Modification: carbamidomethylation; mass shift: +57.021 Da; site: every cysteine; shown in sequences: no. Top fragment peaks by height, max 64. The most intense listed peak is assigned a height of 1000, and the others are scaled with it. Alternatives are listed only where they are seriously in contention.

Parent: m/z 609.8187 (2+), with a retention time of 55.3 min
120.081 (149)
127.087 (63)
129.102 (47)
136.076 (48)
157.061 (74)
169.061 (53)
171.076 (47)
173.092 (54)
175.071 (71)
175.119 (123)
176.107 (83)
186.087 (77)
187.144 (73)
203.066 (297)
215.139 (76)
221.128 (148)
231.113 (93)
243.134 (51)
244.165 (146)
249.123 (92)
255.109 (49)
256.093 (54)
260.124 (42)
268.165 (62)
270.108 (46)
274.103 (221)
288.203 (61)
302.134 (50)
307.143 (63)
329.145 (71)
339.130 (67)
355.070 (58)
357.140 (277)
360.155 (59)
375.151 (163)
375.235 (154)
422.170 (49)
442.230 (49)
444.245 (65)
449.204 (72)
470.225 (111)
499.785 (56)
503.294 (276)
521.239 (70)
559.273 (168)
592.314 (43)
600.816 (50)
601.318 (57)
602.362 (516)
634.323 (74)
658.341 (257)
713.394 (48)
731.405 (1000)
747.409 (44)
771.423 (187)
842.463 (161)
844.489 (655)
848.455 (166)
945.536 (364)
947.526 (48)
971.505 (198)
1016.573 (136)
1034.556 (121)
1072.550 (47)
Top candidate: SDATLEVQSLR (prob. 99%)
PTMs: none; Formula: C50H87N15O20; Calculated mass: 1217.6252 Da; Explained intensity: 59%; Bond coverage: 9 of 10; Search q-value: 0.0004; Neutral mass: 1217.623 Da; Termini: one end was not made by the enzyme; Residues the ladder does not order: S1-D2
Peaks accounted for:
* 173.092 = internal AT
* 175.071 = a2
* 175.119 = y1
* 187.144 = internal TL-CO
* 203.066 = b2
* 215.139 = internal TL
* 243.134 = internal LE
* 256.093 = b3-H2O
* 274.103 = b3
* 288.203 = y2
* 357.140 = b4-H2O
* 375.151 = b4
* 375.235 = y3
* 470.225 = b5-H2O
* 499.785 = y9-H2O++
* 503.294 = y4
* 600.816 = p-H2O++
* 601.318 = p-H2O++ 13C
* 602.362 = y5
* 713.394 = y6-H2O
* 731.405 = y6
* 844.489 = y7
* 945.536 = y8
* 1016.573 = y9

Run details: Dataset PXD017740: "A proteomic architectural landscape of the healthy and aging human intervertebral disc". Sample origin: Homo sapiens. Conditions of this sample: material: intervertebral disc; extract: 4M guanidine hydrochloride extract, tryptic peptides; fraction: high pH reversed-phase fraction 2. The proteins were cleaved with trypsin. Fragmentation: HCD; instrument: Orbitrap Fusion Lumos.